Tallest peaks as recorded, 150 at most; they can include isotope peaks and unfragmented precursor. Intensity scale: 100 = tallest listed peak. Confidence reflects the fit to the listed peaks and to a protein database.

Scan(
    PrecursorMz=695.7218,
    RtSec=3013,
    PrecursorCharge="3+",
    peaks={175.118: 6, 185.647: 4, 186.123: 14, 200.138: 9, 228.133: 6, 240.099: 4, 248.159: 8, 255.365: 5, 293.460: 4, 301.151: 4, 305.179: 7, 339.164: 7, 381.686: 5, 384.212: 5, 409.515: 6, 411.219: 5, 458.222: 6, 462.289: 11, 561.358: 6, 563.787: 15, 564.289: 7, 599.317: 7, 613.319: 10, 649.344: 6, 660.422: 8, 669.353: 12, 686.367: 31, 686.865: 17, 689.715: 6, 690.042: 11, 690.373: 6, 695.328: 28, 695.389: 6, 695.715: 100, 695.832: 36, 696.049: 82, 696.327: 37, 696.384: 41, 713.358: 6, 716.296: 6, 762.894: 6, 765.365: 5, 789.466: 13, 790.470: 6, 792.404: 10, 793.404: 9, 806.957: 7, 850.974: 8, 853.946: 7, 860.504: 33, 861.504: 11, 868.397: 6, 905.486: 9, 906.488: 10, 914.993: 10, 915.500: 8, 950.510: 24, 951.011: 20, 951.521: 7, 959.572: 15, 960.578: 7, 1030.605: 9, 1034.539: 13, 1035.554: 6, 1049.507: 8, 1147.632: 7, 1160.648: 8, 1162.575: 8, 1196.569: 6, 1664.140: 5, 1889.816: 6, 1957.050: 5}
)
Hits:
  (+57.02)-KAESPVKEEAVAEVVTITK	leaning
  K(+57.02)AESPVKEEAVAEVVTITK	doubtful
Same sequence; the site is what is uncertain.
Source protein: Neurofilament medium polypeptide (NEFM, P07197)
Taxon: Homo sapiens
Observed mass: 2084.144 Da
Annotated peaks, taking the likeliest candidate:
186.123: b(1)
248.159: y(2)
458.222: int(KEEA)
462.289: y(4)
561.358: y(5)
563.787: b(10)^2+
564.289: b(10)^2+ 13C
613.319: b(11)^2+
660.422: y(6)
669.353: b(6)
689.715: p-H2O^3+
690.042: p-NH3^3+
690.373: p-NH3^3+ 13C
695.715: p^3+
696.049: p^3+ 13C
696.384: p^3+ 13C2
713.358: b(13)^2+
762.894: b(14)^2+
789.466: y(7)
790.470: y(7) 13C
806.957: y(15)^2+
853.946: b(16)-H2O^2+
860.504: y(8)
861.504: y(8) 13C
906.488: y(17)-NH3^2+
914.993: y(17)^2+
915.500: y(17)^2+ 13C
950.510: y(18)^2+
951.011: y(18)^2+ 13C
959.572: y(9)
960.578: y(9) 13C
1030.605: y(10)

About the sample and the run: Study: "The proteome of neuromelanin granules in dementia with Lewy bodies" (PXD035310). The analysed material came from Homo sapiens. Laser microdissected neuromelanin granules or surrounding substantia nigra tissue; formic acid, sonication, DTT/iodoacetamide, trypsin digestion; nano LC C18 105 min gradient on Orbitrap Fusion Lumos, DDA with HCD or PRM; label-free quantification. Proteins were cut into peptides with trypsin. The instrument was Orbitrap Fusion Lumos, and the fragmentation method was HCD.